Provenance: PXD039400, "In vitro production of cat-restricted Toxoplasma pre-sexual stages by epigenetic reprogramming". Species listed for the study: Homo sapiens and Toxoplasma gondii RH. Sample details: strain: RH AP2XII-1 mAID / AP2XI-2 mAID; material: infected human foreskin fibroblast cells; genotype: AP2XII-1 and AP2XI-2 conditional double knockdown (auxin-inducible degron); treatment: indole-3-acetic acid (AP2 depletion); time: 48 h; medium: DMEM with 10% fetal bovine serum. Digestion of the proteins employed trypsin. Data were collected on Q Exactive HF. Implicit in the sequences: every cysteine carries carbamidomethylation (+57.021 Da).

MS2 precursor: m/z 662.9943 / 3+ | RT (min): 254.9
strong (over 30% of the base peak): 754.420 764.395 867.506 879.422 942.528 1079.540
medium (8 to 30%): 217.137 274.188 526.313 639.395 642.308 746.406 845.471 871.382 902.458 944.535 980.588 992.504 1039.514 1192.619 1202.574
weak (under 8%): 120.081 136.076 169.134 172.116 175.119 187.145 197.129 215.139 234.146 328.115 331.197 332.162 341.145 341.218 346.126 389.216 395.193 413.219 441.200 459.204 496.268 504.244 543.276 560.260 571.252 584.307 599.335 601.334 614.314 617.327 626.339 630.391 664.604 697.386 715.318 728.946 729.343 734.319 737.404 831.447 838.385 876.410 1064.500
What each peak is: 234.15 = y2, 642.31 = y6, 902.46 = y8, 1039.51 = y9, 1202.57 = y10, 838.39 = y14^2, 215.14 = b2, 197.13 = b2-H2O, 187.15 = a2, 120.08 = immonium F, 136.08 = immonium Y
Peptide candidates:
* LTPDQVMYHFISGYTSK (0.90)
PTMs: none
Chemical formula: C91H135N21O27S
Precursor mass error: +2.7 ppm
Matched intensity: 10%
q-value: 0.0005
Precursor neutral mass: 1985.961 Da
Order not shown by the fragments: L1-T2, D4-M7, F10-I11, S12-T15, S16-K17